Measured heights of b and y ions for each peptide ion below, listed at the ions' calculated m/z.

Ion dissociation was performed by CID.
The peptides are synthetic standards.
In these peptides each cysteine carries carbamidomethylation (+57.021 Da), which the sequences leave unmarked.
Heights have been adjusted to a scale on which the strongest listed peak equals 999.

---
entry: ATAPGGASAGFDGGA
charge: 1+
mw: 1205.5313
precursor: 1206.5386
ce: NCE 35
mz: [455.225, 466.193, 523.215, 526.262, 594.252, 613.294, 681.284, 684.331, 752.321, 809.342, 866.364, 888.421, 963.417, 1003.448, 1034.454, 1060.469, 1117.491, 1135.501]
ab: [2, 2, 12, 8, 29, 3, 65, 32, 16, 20, 15, 33, 999, 106, 234, 25, 127, 54]
label: ["b6", "y5", "y6", "b7", "y7", "b8", "y8", "b9", "y9", "y10", "y11", "b11", "y12", "b12", "y13", "b13", "b14", "y14"]

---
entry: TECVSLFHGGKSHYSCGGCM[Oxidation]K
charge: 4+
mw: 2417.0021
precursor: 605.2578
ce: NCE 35
mz: [227.593, 231.098, 256.104, 294.148, 364.630, 372.474, 391.128, 401.484, 406.197, 408.146, 435.208, 444.183, 454.179, 463.190, 480.894, 482.197, 487.724, 489.678, 490.197, 511.200, 516.234, 527.883, 535.249, 544.745, 558.207, 564.260, 568.222, 576.906, 577.229, 608.793, 614.601, 617.603, 636.610, 643.612, 655.617, 665.771, 676.634, 690.313, 694.281, 708.961, 720.838, 722.792, 728.252, 757.973, 772.992, 791.321, 802.370, 815.284, 837.381, 845.886, 864.856, 921.398, 925.901, 954.412, 964.914, 974.440, 978.348, 1014.448, 1031.462, 1062.938, 1094.463, 1115.407, 1202.439, 1303.610, 1444.577]
ab: [13, 352, 1, 18, 20, 17, 95, 11, 14, 17, 31, 16, 21, 26, 45, 30, 17, 78, 93, 51, 37, 91, 82, 68, 49, 58, 155, 332, 332, 8, 37, 7, 8, 825, 115, 10, 999, 14, 93, 421, 64, 168, 72, 37, 305, 152, 60, 74, 28, 10, 27, 38, 13, 4, 89, 8, 35, 9, 20, 19, 1, 5, 5, 3, 1]
label: ["y3^2+", "b2", "y4^2+", "y2", "y6^2+", "y9^3+", "b3", "y10^3+", "b11^3+", "y7^2+", "b12^3+", "y11^3+", "y3", "y12^3+", "b13^3+", "y13^3+", "b8^2+", "y8^2+", "b4", "y4", "b9^2+", "y14^3+", "b14^3+", "b10^2+", "y9^2+", "b15^3+", "y5", "y15^3+", "b5", "b11^2+", "y16^3+", "b16^3+", "b17^3+", "y17^3+", "b18^3+", "y11^2+", "y18^3+", "b6", "y12^2+", "b19^3+", "b13^2+", "y13^2+", "y6", "b20^3+", "y20^3+", "y14^2+", "b14^2+", "y7", "b7", "b15^2+", "y15^2+", "y16^2+", "b16^2+", "b17^2+", "y17^2+", "b8", "y8", "y18^2+", "b9", "b19^2+", "y19^2+", "y9", "y10", "b12", "y13"]

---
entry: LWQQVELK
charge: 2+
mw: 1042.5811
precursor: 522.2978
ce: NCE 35
mz: [147.113, 260.197, 300.171, 372.716, 389.239, 428.229, 465.756, 488.308, 556.288, 616.366, 655.356, 744.425, 784.399, 897.483, 930.504]
ab: [1, 73, 390, 25, 67, 67, 152, 61, 27, 177, 56, 999, 74, 64, 36]
label: ["y1", "y2", "b2", "y6^2+", "y3", "b3", "y7^2+", "y4", "b4", "y5", "b5", "y6", "b6", "b7", "y7"]

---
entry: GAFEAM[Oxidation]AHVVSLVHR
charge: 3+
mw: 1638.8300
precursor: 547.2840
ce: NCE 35
mz: [175.119, 262.669, 276.134, 306.185, 312.178, 355.719, 405.177, 405.253, 411.246, 416.176, 465.711, 476.214, 509.301, 524.330, 582.819, 611.362, 615.303, 618.338, 623.249, 664.837, 682.859, 694.286, 710.431, 733.366, 756.393, 809.499, 831.345, 930.414, 946.558, 1017.595, 1029.482, 1164.631]
ab: [43, 28, 250, 45, 44, 41, 87, 87, 75, 63, 20, 79, 172, 85, 191, 165, 52, 863, 31, 27, 662, 37, 52, 91, 999, 32, 39, 32, 36, 5, 15, 2]
label: ["y1", "y4^2+", "b3", "y5^2+", "y2", "y6^2+", "b4", "y7^2+", "y3", "b8^2+", "b9^2+", "b5", "y9^2+", "y4", "y10^2+", "y5", "b12^2+", "y11^2+", "b6", "b13^2+", "y12^2+", "b7", "y6", "b14^2+", "y13^2+", "y7", "b8", "b9", "y8", "y9", "b10", "y10"]

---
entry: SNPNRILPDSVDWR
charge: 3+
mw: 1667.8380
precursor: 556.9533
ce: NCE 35
mz: [175.119, 181.103, 202.082, 285.143, 288.150, 299.135, 331.666, 341.685, 361.198, 398.227, 413.178, 437.706, 446.754, 476.225, 494.248, 504.267, 547.783, 569.279, 575.294, 654.831, 662.326, 682.363, 685.862, 747.870, 777.353, 795.447, 874.405, 987.489, 1094.559, 1100.573]
ab: [12, 2, 155, 2, 42, 7, 11, 32, 145, 999, 16, 822, 46, 65, 60, 29, 43, 15, 39, 181, 56, 73, 23, 4, 27, 309, 545, 9, 4, 1]
label: ["y1", "y2^2+", "b2", "b5^2+", "y4^2+", "b3", "y5^2+", "b6^2+", "y2", "b7^2+", "b4", "y7^2+", "b8^2+", "y3", "y8^2+", "b9^2+", "b10^2+", "b5", "y4", "b12^2+", "y5", "b6", "y11^2+", "b13^2+", "y6", "b7", "y7", "y8", "b10", "y9"]

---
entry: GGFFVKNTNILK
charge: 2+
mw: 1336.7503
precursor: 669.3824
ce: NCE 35
mz: [260.197, 262.119, 373.281, 375.700, 409.187, 415.758, 426.224, 465.293, 483.246, 487.324, 508.255, 538.827, 539.788, 588.372, 596.330, 612.361, 636.350, 640.872, 702.414, 750.393, 830.509, 851.441, 929.578, 965.484, 1076.646, 1078.568, 1191.652, 1223.715, 1280.736]
ab: [167, 158, 51, 11, 266, 40, 11, 82, 67, 78, 251, 452, 127, 133, 21, 264, 63, 53, 718, 75, 999, 76, 549, 246, 127, 450, 314, 3, 1]
label: ["y2", "b3", "y3", "b7^2+", "b4", "y7^2+", "b8^2+", "y8^2+", "b9^2+", "y4", "b5", "y9^2+", "b10^2+", "y5", "b11^2+", "y10^2+", "b6", "y11^2+", "y6", "b7", "y7", "b8", "y8", "b9", "y9", "b10", "b11", "y10", "y11"]

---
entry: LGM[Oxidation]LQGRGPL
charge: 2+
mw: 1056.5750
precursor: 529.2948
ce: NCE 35
mz: [171.113, 229.155, 286.176, 314.182, 318.148, 370.724, 415.221, 431.232, 442.277, 444.242, 463.747, 472.753, 499.299, 559.291, 616.312, 627.357, 740.441, 772.413, 829.435, 887.477, 926.488, 944.498]
ab: [11, 121, 135, 8, 317, 13, 24, 222, 94, 412, 252, 255, 999, 268, 23, 469, 457, 289, 170, 25, 10, 68]
label: ["b2", "y2", "y3", "y6^2+", "b3", "y7^2+", "b8^2+", "b4", "y4", "y8^2+", "b9^2+", "y9^2+", "y5", "b5", "b6", "y6", "y7", "b7", "b8", "y8", "b9", "y9"]

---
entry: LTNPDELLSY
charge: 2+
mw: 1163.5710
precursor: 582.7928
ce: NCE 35
mz: [182.081, 215.139, 269.113, 329.182, 382.197, 426.235, 495.281, 541.262, 624.324, 670.304, 739.351, 783.388, 836.404, 896.472, 950.447, 983.504, 1051.494]
ab: [207, 12, 709, 43, 178, 25, 465, 69, 62, 522, 11, 257, 101, 999, 15, 412, 5]
label: ["y1", "b2", "y2", "b3", "y3", "b4", "y4", "b5", "y5", "b6", "y6", "b7", "y7", "b8", "y8", "b9", "y9"]

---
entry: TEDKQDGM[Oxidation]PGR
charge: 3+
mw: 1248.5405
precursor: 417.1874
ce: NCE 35
mz: [165.100, 175.119, 231.098, 232.140, 238.618, 267.129, 324.642, 329.193, 346.124, 359.156, 387.667, 452.719, 461.185, 474.219, 476.229, 510.232, 533.250, 538.222, 574.754, 602.278, 648.277, 717.305, 774.326, 776.336, 904.431, 921.362]
ab: [20, 32, 185, 16, 13, 3, 9, 328, 27, 26, 23, 112, 127, 45, 15, 999, 14, 7, 100, 4, 9, 5, 17, 13, 1, 4]
label: ["y3^2+", "y1", "b2", "y2", "y4^2+", "y5^2+", "y6^2+", "y3", "b3", "b6^2+", "b7^2+", "y8^2+", "b8^2+", "b4", "y4", "y9^2+", "y5", "b10^2+", "y10^2+", "b5", "y6", "b6", "b7", "y7", "y8", "b8"]

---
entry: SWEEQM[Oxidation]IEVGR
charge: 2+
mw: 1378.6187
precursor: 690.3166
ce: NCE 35
mz: [232.140, 274.119, 287.171, 331.209, 360.689, 403.161, 424.718, 460.251, 489.240, 532.204, 553.761, 573.336, 660.262, 720.371, 807.298, 848.429, 920.382, 977.472, 1049.424, 1106.515, 1148.493, 1205.514]
ab: [551, 507, 2, 563, 3, 189, 18, 999, 10, 178, 264, 451, 142, 450, 191, 529, 430, 726, 347, 888, 564, 63]
label: ["y2", "b2", "y5^2+", "y3", "y6^2+", "b3", "y7^2+", "y4", "y8^2+", "b4", "y9^2+", "y5", "b5", "y6", "b6", "y7", "b7", "y8", "b8", "y9", "b9", "b10"]

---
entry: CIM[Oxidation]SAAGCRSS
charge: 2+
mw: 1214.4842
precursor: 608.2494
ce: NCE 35
mz: [274.122, 319.140, 349.183, 354.658, 398.174, 421.157, 471.692, 508.189, 509.214, 512.212, 528.234, 555.728, 566.235, 579.227, 637.272, 650.264, 707.285, 708.309, 795.341, 867.316, 942.377, 1023.417, 1055.461, 1110.449]
ab: [171, 7, 132, 1, 5, 277, 89, 127, 155, 241, 34, 827, 895, 303, 999, 247, 65, 263, 499, 59, 628, 35, 3, 6]
label: ["b2", "y6^2+", "y3", "y7^2+", "y8^2+", "b3", "y9^2+", "b4", "y4", "b9^2+", "y10^2+", "b10^2+", "y5", "b5", "y6", "b6", "b7", "y7", "y8", "b8", "y9", "b9", "y10", "b10"]

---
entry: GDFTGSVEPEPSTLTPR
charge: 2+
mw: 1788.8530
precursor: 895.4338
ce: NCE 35
mz: [272.172, 320.124, 373.219, 421.172, 478.193, 486.303, 499.269, 565.225, 587.351, 613.325, 656.841, 664.294, 674.383, 685.352, 735.875, 771.436, 793.336, 809.410, 866.923, 900.479, 997.531, 1019.432, 1116.484, 1126.574, 1203.516, 1225.642, 1304.564, 1312.674, 1369.696, 1417.648, 1470.743, 1518.696, 1615.749]
ab: [22, 2, 53, 10, 8, 11, 12, 20, 19, 1, 1, 92, 7, 10, 23, 202, 254, 25, 7, 7, 999, 100, 4, 563, 10, 102, 13, 40, 51, 77, 3, 74, 2]
label: ["y2", "b3", "y3", "b4", "b5", "y4", "y9^2+", "b6", "y5", "y11^2+", "y12^2+", "b7", "y6", "y13^2+", "y14^2+", "y7", "b8", "y15^2+", "y16^2+", "y8", "y9", "b10", "b11", "y10", "b12", "y11", "b13", "y12", "y13", "b14", "y14", "b15", "b16"]